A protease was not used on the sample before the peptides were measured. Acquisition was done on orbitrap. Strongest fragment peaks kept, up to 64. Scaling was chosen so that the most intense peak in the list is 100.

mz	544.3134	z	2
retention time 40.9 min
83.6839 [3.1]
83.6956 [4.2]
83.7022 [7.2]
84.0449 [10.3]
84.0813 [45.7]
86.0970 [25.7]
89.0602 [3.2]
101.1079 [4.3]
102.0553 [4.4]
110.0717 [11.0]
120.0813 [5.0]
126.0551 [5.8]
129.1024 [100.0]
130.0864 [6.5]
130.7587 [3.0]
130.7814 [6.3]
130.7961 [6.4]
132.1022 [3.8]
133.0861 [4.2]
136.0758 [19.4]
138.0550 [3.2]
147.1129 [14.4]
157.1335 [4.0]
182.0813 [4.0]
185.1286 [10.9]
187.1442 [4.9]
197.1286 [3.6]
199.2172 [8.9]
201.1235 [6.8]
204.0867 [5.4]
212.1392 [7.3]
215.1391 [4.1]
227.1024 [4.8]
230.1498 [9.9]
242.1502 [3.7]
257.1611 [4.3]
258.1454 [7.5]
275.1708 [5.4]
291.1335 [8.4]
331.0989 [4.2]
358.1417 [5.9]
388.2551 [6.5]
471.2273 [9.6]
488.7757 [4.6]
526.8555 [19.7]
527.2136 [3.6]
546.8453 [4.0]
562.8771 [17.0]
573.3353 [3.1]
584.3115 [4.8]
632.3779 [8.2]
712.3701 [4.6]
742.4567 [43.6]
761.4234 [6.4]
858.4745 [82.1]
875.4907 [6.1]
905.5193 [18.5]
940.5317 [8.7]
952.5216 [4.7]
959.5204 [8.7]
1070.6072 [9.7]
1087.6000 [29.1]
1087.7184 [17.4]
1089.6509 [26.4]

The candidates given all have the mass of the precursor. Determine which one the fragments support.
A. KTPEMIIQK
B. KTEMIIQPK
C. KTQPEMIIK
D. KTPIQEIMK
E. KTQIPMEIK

KTPEMIIQK, option A. Matching b and y ions: 8 for A, 4 for B, 5 for C, 5 for D and 4 for E.

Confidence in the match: near certain, 99%
Ions assigned: 84.0449 = immonium E-H2O | 84.0813 = immonium K-NH3 | 86.0970 = immonium L/I | 101.1079 = a1 | 102.0553 = immonium E | 129.1024 = y1-H2O | 130.0864 = y1-NH3 | 147.1129 = y1 | 212.1392 = b2-H2O | 230.1498 = b2 | 257.1611 = y2-H2O | 258.1454 = y2-NH3 | 275.1708 = y2 | 358.1417 = internal PEM | 388.2551 = y3 | 471.2273 = internal PEMI | 584.3115 = internal PEMII | 632.3779 = y5 | 712.3701 = internal PEMIIQ | 761.4234 = y6 | 858.4745 = y7 | 959.5204 = y8